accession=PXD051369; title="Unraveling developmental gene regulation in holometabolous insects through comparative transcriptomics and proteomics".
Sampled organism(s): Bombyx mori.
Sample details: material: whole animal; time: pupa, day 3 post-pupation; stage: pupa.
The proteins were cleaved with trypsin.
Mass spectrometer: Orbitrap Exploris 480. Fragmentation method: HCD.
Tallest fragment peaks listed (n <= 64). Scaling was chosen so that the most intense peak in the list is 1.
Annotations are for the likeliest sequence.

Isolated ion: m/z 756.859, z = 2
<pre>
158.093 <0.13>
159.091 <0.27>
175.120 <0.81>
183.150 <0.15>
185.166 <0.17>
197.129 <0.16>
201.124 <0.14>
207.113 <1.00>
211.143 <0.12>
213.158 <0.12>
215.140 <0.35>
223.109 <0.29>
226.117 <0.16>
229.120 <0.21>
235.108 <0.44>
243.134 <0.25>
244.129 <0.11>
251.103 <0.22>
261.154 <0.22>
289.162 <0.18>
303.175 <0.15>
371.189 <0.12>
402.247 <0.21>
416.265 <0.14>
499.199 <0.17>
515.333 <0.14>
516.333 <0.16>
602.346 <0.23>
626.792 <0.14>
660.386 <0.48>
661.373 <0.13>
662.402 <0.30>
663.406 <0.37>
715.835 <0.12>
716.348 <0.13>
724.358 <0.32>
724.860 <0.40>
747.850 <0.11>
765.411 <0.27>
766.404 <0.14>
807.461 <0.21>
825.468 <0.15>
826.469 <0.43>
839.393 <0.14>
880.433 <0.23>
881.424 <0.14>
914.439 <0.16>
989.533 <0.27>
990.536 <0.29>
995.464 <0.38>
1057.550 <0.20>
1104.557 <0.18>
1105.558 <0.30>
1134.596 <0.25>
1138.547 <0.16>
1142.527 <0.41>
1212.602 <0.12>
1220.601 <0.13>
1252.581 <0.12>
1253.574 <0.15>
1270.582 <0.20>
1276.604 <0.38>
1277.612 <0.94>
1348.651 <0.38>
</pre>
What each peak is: 158.093 y1-NH3; 159.091 immonium W; 175.120 y1; 215.140 a2; 243.134 b2; 303.175 y2; 371.189 b3; 416.265 y3; 602.346 y4; 626.792 y9-H2O^2+; 747.850 precursor-H2O^2+; 765.411 y5; 880.433 y6; 995.464 y7; 1142.527 y8; 1252.581 y9-H2O; 1253.574 y9-NH3; 1270.582 y9
Putative peptide: LEQFDDYWIQR (99%)
Modified residues: none; Intensity explained: 28%; Backbone bonds with an ion: 9 of 10; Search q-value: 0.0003; Protein: beta-glucosidase (692627, Q86D78); Protein's organism: Bombyx mori
Probably mixed in: YAGDDYYFIINR, charge 2, m/z 755.36; its peaks: 235.108 b2; 289.162 y2; 402.247 y3; 515.333 y4; 662.402 y5; 825.468 y6